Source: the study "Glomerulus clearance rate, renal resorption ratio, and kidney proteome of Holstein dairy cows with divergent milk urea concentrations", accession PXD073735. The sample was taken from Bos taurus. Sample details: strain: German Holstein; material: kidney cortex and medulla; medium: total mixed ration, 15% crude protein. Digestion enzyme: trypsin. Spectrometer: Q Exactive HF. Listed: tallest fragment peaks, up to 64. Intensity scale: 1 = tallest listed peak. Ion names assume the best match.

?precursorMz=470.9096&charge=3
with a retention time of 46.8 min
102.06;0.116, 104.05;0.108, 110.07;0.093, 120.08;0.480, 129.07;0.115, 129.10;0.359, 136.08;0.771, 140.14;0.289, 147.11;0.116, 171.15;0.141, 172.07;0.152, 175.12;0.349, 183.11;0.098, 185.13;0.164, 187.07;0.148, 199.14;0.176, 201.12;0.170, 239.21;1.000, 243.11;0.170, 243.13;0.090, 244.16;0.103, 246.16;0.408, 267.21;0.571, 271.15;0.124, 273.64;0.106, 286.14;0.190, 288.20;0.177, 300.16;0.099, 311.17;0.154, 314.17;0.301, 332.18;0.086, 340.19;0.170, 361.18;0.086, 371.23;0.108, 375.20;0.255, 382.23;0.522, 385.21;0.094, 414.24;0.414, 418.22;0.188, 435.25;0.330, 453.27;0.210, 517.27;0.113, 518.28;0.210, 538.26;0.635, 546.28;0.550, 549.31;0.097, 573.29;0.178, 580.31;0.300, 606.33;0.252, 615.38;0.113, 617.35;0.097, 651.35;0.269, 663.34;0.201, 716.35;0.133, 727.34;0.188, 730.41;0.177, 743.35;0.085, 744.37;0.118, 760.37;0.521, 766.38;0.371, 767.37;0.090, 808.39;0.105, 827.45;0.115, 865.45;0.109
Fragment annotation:
- 175.12: y1
- 246.16: y2
- 375.20: y3
- 538.26: y4
- 651.35: y5
- 766.38: y6
- 865.45: y7
- 271.15: b2
- 418.22: b3
- 546.28: b4
- 273.64: b4++
- 760.37: b6
- 314.17: b5-H2O++
- 743.35: b6-NH3
- 102.06: imm. E
- 120.08: imm. F
- 136.08: imm. Y
First choice: RNFQVDIYEAR
Reliability: 99%
Modified residues: none | Molecular formula: C62H95N19O19 | Matched intensity: 38% | Bonds covered: 9 of 10 | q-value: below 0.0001 | Taxon: Bos taurus | Precursor neutral mass: 1409.707 Da